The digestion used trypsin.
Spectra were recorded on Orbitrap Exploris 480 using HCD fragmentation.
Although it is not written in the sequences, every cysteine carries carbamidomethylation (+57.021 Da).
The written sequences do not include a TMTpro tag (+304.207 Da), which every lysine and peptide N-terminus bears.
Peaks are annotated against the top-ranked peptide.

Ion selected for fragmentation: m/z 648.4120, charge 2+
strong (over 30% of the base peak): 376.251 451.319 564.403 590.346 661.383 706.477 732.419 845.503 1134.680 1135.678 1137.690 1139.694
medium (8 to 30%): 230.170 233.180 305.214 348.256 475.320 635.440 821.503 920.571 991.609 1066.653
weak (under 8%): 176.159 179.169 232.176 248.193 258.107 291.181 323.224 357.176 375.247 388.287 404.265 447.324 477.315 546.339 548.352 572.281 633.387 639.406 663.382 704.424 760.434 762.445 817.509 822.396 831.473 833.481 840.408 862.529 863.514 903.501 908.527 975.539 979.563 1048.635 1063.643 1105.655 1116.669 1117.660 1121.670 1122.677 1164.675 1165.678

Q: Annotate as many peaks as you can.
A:
451.32  y1 +K
564.40  y2 +L
635.44  y3 +A
706.48  y4 +A
821.50  y5 +D
920.57  y6 +V
376.25  b1 +A
475.32  b2 +V
590.35  b3 +D
661.38  b4 +A
732.42  b5 +A
845.50  b6 +L
348.26  a1
447.32  a2
633.39  a4
704.42  a5
817.51  a6
639.41  parent-H2O++
258.11  internal-DAA
357.18  internal-VDAA
305.21  intact tag

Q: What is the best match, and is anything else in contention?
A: AVDAALK
Conf.: 0.99
Lower-ranked matches: nothing close

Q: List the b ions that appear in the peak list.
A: b1, b2, b3, b4, b5 and b6.

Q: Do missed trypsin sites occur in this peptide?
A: Zero.

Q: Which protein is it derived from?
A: Kininogen-1 (KNG1, P01042), residues 36 to 42.

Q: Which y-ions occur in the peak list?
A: y1, y2, y3, y4, y5 and y6.